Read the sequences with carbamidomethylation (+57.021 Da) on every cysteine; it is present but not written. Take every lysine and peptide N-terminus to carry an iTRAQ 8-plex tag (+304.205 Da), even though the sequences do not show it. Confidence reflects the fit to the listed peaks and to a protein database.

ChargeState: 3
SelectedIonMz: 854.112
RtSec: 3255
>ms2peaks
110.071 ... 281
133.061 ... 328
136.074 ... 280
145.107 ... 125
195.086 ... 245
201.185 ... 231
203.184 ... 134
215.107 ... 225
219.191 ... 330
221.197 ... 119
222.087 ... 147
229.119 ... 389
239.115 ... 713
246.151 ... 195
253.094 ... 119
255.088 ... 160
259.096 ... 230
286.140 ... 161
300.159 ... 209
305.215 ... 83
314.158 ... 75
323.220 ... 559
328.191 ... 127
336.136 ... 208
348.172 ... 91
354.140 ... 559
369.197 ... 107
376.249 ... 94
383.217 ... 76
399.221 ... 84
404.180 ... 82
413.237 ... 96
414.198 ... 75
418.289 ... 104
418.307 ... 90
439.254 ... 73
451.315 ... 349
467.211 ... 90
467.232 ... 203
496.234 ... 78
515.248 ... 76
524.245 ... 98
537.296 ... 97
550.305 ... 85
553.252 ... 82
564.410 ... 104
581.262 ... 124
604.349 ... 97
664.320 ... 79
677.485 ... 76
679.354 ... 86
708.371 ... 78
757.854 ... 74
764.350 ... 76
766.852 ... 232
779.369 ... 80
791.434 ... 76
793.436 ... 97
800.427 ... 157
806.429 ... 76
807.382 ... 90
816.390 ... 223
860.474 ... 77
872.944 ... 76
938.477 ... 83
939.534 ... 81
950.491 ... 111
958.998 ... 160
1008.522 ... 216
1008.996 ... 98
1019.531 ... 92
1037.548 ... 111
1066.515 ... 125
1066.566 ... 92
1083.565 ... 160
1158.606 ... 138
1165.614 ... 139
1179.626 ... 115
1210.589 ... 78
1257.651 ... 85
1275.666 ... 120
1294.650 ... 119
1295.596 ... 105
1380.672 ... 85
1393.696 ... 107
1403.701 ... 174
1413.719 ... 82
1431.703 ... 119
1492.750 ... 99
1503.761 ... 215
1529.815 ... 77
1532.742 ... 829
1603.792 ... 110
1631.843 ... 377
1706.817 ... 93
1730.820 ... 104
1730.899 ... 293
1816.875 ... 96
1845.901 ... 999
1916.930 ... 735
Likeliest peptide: THDLGGTSTTQEVVDAVLDALN
Confidence: probable, 90%
Not ruled out: none
PTMs: only the fixed ones
Elemental formula: C101[13C]7H178N29[15N]O41
Bonds covered: 10 of 21
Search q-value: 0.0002
Protein: Isopropylmalate dehydrogenase-like domain-containing protein (Ahy_Scaffold1g107188, A0A444WUX6)
Residues: 346-367
Taxon: Arachis hypogaea
Explained peaks:
| m/z | ion |
|---|---|
| 133.061 | y1 |
| 246.151 | y2 |
| 1275.666 | b10 |
| 1403.701 | b11 |
| 1532.742 | b12 |
| 1631.843 | b13 |
| 1730.899 | b14 |
| 1845.901 | b15 |
| 1916.930 | b16 |
| 958.998 | b16 2+ |
| 1008.522 | b17 2+ |
| 229.119 | y2-NH3 |
| 300.159 | y3-NH3 |
| 414.198 | y4-H2O |
| 1257.651 | b10-H2O |
| 950.491 | b16-NH3 2+ |
| 286.140 | int. DLG |
| 328.191 | int. EVV |
| 110.071 | H immonium |
| 305.215 | intact tag |

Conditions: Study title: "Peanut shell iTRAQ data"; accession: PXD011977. Species: Arachis hypogaea. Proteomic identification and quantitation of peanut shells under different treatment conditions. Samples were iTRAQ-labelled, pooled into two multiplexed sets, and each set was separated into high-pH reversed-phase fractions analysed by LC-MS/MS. The sample: run type: fraction series; material: shell; extract: high-pH reversed-phase peptide fraction; itraq channels: mixed treatment conditions. The proteins had been digested by trypsin. Spectra were acquired on TripleTOF 5600.